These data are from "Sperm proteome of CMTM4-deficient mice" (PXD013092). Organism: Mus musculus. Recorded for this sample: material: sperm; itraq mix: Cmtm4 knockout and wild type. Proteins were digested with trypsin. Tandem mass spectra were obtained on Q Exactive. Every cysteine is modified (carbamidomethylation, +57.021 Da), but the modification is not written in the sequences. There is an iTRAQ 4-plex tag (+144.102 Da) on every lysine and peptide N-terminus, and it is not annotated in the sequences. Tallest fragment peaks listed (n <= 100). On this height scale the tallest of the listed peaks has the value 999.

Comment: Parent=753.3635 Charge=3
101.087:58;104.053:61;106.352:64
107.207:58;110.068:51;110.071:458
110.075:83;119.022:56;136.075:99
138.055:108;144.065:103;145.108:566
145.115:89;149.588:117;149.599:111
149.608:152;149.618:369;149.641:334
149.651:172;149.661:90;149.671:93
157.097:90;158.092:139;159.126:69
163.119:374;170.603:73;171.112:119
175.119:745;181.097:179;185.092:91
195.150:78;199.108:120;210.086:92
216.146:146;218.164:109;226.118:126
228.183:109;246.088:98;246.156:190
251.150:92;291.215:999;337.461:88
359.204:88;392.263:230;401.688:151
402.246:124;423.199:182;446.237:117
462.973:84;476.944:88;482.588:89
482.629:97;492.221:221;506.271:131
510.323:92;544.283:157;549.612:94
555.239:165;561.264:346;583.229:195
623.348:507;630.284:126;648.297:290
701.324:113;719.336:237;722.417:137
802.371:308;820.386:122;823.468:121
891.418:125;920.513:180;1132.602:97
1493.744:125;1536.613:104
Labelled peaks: 291.22 y1 +K | 392.26 y2 +T | 623.35 y5 +GSS | 722.42 y6 +V | 823.47 y7 +T | 920.51 y8 +P | 246.16 b1 +T | 446.24 b3 +AE | 561.26 b4 +D | 648.30 b5 +S | 719.34 b6 +A | 820.39 b7 +T | 891.42 b8 +A | 630.28 b5-H2O | 701.32 b6-H2O | 802.37 b7-H2O | 218.16 a1 | 104.05 immonium M | 145.11 intact tag
Plausible peptides:
1. TAEDSATAMNSDPTVGSSTK (99%)
Modified residues: only the fixed ones | Chemical formula: C85[13C]6H152N24[15N]2O38S | Calculated monoisotopic mass: 2257.0624 Da | Mass error: +2.8 ppm | Intensity explained: 39% | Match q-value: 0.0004 | Measured neutral mass: 2257.069 Da